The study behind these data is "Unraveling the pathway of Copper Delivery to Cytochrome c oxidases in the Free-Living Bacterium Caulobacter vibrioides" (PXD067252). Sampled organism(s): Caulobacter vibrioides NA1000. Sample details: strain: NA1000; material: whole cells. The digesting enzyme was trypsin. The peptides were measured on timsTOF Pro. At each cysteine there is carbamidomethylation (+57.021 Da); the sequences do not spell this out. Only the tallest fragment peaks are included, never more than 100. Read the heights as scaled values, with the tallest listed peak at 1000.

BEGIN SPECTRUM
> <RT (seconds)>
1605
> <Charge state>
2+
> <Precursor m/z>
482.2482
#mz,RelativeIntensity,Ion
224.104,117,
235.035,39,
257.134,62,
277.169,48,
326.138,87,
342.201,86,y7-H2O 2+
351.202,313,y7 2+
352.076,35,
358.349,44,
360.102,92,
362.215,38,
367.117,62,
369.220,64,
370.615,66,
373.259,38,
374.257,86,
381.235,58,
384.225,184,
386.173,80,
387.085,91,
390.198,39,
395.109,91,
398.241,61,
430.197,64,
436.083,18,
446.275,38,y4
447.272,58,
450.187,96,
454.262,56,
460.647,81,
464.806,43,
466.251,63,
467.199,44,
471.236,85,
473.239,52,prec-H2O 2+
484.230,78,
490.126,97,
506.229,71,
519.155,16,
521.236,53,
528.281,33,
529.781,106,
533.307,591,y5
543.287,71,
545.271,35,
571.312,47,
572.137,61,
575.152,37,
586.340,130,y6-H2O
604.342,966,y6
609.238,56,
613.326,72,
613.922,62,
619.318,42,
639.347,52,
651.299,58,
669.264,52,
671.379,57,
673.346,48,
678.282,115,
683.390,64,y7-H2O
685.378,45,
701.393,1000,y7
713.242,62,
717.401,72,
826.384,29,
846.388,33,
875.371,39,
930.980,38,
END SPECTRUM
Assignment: FDPASGITR (99%)
Mods: none
Elemental formula: C42H66N12O14
Calculated mass: 962.4821 Da
Precursor error: -0.3 ppm
Intensity explained: 47%
Cleavages seen: 4 of 8
Protein match: ATP-dependent helicase hrpB (CCNA_01243, A0A0H3C8Z1)
Observed mass: 962.482 Da